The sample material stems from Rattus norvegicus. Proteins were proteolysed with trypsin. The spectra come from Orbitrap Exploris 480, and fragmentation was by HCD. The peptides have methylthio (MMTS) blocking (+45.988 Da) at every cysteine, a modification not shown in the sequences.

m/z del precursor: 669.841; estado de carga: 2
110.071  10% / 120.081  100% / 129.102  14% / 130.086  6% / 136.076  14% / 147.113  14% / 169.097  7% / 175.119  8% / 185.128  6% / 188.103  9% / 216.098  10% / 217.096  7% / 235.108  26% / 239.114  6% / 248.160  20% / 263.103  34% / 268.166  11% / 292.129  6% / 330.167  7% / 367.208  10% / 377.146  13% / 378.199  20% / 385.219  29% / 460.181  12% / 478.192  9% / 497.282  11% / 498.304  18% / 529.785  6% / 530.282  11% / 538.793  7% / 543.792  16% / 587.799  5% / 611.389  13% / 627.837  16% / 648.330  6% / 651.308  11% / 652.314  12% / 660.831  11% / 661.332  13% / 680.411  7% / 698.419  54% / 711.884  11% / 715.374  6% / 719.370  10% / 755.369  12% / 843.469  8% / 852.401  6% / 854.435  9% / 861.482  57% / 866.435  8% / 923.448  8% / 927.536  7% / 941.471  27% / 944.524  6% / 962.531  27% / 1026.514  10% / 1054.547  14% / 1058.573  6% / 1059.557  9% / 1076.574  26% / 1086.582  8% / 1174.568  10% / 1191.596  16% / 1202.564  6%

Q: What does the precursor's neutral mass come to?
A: Result 1337.667 Da; calc: (m/z − 1.00728) × 2.

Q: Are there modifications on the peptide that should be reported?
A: None to report.

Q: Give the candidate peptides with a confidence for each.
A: FDNTYSLLHTK (99%)

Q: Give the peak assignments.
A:
| m/z | ion |
|---|---|
| 110.07 | Imm-H |
| 120.08 | Imm-F |
| 129.10 | y1-H2O |
| 130.09 | y1-NH3 |
| 136.08 | Imm-Y |
| 147.11 | y1 |
| 188.10 | int NT-CO |
| 216.10 | int NT |
| 235.11 | a2 |
| 239.11 | int HT |
| 248.16 | y2 |
| 263.10 | b2 |
| 367.21 | y3-H2O |
| 377.15 | b3 |
| 385.22 | y3 |
| 460.18 | b4-H2O |
| 478.19 | b4 |
| 498.30 | y4 |
| 529.79 | y9-H2O(2+) |
| 530.28 | y9-NH3(2+) |
| 538.79 | y9(2+) |
| 611.39 | y5 |
| 660.83 | precursor-H2O(2+) |
| 661.33 | precursor-H2O(2+) isotope |
| 680.41 | y6-H2O |
| 698.42 | y6 |
| 843.47 | y7-H2O |
| 861.48 | y7 |
| 944.52 | y8-H2O |
| 962.53 | y8 |
| 1076.57 | y9 |
| 1191.60 | y10 |

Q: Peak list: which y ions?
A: y1, y2, y3, y4, y5, y6, y7, y8, y9 and y10.

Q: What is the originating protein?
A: Similar to SEC14 (S. cerevisiae)-like 2 (Predicted), isoform CRA_a (RGD1565810_predicted, A6IKE3), residues 311 to 321 (not unique: other genes encoding it, 1).

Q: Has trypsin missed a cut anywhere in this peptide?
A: Zero missed sites.

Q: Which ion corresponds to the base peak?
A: The ion observed at m/z 120.081 is Imm-F. It represents the immonium ion of phenylalanine.